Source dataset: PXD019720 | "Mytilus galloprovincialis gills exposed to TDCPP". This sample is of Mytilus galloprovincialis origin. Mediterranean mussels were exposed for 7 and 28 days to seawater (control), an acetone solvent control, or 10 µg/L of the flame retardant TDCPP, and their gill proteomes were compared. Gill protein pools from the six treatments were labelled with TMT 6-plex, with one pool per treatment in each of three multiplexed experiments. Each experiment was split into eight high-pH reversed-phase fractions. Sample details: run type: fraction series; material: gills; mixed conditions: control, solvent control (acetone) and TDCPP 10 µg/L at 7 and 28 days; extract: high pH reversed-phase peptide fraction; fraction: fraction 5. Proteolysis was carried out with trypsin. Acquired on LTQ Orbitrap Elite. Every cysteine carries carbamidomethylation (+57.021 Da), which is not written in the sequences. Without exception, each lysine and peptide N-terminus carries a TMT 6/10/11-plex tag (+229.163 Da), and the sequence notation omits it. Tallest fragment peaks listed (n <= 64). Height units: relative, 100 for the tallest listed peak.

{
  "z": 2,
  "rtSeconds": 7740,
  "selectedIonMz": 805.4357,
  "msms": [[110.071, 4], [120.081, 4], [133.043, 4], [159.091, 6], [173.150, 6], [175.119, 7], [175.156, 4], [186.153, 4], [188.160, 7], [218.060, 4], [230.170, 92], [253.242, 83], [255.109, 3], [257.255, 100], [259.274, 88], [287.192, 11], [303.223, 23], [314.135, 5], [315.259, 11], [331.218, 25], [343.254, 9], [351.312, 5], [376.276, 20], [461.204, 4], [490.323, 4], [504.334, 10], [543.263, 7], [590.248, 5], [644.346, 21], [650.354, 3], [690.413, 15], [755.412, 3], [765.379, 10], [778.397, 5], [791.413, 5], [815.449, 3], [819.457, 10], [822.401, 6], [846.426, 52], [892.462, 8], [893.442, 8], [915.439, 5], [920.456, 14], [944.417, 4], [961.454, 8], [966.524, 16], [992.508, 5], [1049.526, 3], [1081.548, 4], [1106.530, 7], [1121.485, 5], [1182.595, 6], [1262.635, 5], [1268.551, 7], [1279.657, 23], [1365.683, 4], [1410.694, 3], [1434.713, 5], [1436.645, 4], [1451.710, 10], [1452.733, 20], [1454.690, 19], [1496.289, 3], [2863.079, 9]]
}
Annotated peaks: y1 at 376.276; y2 at 504.334; y3 at 690.413; y4 at 819.457; y5 at 966.524; y6 at 1081.548; y7 at 1182.595; y8 at 1279.657; b1 at 331.218; b4 at 644.346; b5 at 791.413; b6 at 920.456; b7 at 1106.530; y8-NH3 at 1262.635; a1 at 303.223; a6 at 892.462; PTD internal at 314.135; PTDF internal at 461.204; PTDFE internal at 590.248; imm. F at 120.081; imm. W at 159.091; tag ion at 230.170
Ranking:
  TPTDFEWQK	0.99
Modified residues: only the fixed ones; Monoisotopic mass: 1608.8554 Da; Precursor error: +0.9 ppm; Matched intensity: 37%; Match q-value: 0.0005; From protein: Dynein heavy chain, axonemal (MGAL_10B002493, A0A8B6FN07); Residues: 1248-1256; Species: Mytilus galloprovincialis; Neutral mass: 1608.857 Da; Stretches of unproven order: none